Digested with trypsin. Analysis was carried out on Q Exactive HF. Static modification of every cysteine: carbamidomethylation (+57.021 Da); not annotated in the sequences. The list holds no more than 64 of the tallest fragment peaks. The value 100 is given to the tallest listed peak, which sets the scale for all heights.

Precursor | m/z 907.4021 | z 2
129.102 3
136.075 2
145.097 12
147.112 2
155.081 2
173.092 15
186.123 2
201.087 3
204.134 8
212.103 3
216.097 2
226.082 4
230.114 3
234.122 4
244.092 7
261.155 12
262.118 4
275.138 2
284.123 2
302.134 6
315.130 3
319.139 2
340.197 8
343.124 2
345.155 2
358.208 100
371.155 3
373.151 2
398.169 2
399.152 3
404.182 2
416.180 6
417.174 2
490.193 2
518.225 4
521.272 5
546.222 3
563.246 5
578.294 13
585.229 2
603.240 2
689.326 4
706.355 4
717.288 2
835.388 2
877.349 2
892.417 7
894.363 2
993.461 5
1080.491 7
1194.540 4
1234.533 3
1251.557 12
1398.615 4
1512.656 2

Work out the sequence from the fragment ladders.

The precursor has m/z 907.4021 and charge 2+, which gives a neutral mass of 1812.790 Da.

y ladder, read from the C-terminal end, beginning with water plus a proton (19.018):
y1 147.112: +128.094 = K
y2 204.134: +57.022 = G
y3 261.155: +57.021 = G
y4 358.208: +97.053 = P
y5 521.272: +163.064 = Y
y6 578.294: +57.022 = G
y7 706.355: +128.061 = Q
y8 835.388: +129.033 = E
y9 892.417: +57.029 = G
y10 993.461: +101.044 = T
y11 1080.491: +87.030 = S
y12 1194.540: +114.049 = N
y13 1251.557: +57.017 = G
y14 1398.615: +147.058 = F
y15 1512.656: +114.041 = N
Last y ion to MH+: 301.14 = an unassigned stretch

b fragments, read from the N-terminus, starting with one proton (1.007):
b2 173.092: +172.085 = a gap, perhaps A + T
b3 302.134: +129.042 = E
b4 416.180: +114.046 = N
b5 563.246: +147.066 = F

Combined: [172.085 Da]ENFGNSTGEQGYPGGK. These steps give only the mass of each gap.

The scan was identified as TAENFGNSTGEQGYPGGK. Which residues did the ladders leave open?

Gap 172.085 -> TA (172.085)
Total: 1812.791 Da calculated, 1812.790 Da from the precursor.

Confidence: 99%
Peak identities: 129.102 (y1-H2O), 136.075 (Y immonium), 145.097 (a2), 147.112 (y1), 155.081 (b2-H2O), 173.092 (b2), 186.123 (y2-H2O), 201.087 (internal AE), 204.134 (y2), 212.103 (internal PGG), 216.097 (internal EN-CO), 226.082 (internal EN-H2O), 234.122 (internal NF-CO), 244.092 (internal EN), 261.155 (y3), 262.118 (internal NF), 284.123 (b3-H2O), 302.134 (b3), 315.130 (internal AEN), 319.139 (internal NFG), 340.197 (y4-H2O), 358.208 (y4), 398.169 (b4-H2O), 399.152 (b4-NH3), 416.180 (b4), 521.272 (y5), 546.222 (b5-NH3), 563.246 (b5), 578.294 (y6), 603.240 (b6-NH3), 689.326 (y7-NH3), 706.355 (y7), 717.288 (b7-NH3), 835.388 (y8), 892.417 (y9), 993.461 (y10), 1080.491 (y11), 1194.540 (y12), 1234.533 (y13-NH3), 1251.557 (y13), 1398.615 (y14), 1512.656 (y15)